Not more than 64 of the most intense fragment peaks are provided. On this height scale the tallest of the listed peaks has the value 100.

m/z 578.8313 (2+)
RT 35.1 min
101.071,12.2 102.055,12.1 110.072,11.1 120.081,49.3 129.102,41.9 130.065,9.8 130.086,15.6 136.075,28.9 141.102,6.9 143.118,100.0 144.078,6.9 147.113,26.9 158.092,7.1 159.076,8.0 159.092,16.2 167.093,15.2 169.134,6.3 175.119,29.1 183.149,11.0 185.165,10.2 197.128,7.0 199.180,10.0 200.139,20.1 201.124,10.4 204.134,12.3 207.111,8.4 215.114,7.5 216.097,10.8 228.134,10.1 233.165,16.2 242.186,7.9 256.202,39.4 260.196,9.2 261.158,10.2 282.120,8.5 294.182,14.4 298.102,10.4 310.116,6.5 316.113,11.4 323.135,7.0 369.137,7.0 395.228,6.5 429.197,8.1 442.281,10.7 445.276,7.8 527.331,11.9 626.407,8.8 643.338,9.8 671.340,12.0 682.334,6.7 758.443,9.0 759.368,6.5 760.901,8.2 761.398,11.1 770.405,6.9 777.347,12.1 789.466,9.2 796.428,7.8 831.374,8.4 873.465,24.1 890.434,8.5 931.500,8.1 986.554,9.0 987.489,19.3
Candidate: (cam)-LLDEAIQAVK
How sure: fair
Labelled peaks:
* 101.071 = imm. Q
* 102.055 = imm. E
* 129.102 = y1-H2O+
* 130.086 = y1-NH3+
* 143.118 = a1+
* 147.113 = y1+
* 256.202 = a2+
* 298.102 = internal-DEA-H2O
* 316.113 = internal-DEA
* 429.197 = internal-LDEA
* 445.276 = y4+
* 758.443 = y7+
* 873.465 = y8+
* 986.554 = y9+

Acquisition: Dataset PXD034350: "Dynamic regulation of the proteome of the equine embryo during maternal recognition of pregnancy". Derived from Equus caballus. The sample: material: embryo (conceptus). The peptides come from proteins digested with trypsin. The instrument in this experiment was Q Exactive HF; ions were fragmented by HCD.